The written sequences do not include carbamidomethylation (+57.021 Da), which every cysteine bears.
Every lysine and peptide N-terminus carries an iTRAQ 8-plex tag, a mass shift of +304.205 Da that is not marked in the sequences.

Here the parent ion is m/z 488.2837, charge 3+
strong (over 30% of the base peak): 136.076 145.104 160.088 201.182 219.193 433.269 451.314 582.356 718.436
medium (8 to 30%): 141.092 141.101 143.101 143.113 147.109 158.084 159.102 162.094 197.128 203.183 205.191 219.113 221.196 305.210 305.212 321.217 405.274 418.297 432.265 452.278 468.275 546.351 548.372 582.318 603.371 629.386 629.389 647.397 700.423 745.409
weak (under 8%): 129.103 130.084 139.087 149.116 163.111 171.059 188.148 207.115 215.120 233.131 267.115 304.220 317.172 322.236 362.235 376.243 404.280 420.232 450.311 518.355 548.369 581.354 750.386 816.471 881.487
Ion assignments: y(1) (451.314), y(2) (582.356), y(3) (745.409), b(1) (433.269), b(2) (546.351), b(3) (647.397), b(4) (718.436), b(5) (881.487), b(3)-H2O (629.389), b(4)-H2O (700.423), a(1) (405.274), a(2) (518.355), immonium Y (136.076), intact tag (305.210)
Best candidate: QLTAYMK
Probability: 0.99
Modifications: only the fixed ones; Elemental formula: C52[13C]14H111N15[15N]2O17S; Mass error: -12.4 ppm; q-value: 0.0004; Precursor neutral mass: 1461.829 Da; Residues the ladder does not order: none

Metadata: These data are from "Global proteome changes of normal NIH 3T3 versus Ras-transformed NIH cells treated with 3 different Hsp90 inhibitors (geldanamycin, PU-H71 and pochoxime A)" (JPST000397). Source species: Mus musculus. Sample conditions: material: cultured fibroblast cells; time: 24 h treatment; medium: DMEM with 10% fetal bovine serum; mixed in run: normal NIH-3T3 and Ras-transformed NIH-3T3 cells treated with vehicle (DMSO), geldanamycin, PU-H71 or pochoxime A. Digested with trypsin. Instrument of acquisition: TripleTOF 5600.